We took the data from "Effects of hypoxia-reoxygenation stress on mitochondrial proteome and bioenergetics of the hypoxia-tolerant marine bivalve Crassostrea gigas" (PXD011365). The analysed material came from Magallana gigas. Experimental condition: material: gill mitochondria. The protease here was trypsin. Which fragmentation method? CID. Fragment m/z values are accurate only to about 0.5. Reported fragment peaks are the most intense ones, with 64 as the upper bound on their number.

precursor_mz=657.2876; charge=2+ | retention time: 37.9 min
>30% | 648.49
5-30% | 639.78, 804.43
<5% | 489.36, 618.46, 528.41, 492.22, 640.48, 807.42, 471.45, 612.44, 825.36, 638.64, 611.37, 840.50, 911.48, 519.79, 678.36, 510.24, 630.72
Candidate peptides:
1. EENHWEGAWR | 0.99
Molecular formula: C58H76N18O18 | Calculated mass: 1312.5585 Da | Share of listed intensity explained: 81% | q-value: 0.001 | Order not fixed by the main ion series: N3-H4, G7-R10
Labelled peaks:
ion	m/z
y4	489.36
y5 +E	618.46
y6 +W	804.43
y8^2+ +NH	528.41
p-18^2+	648.49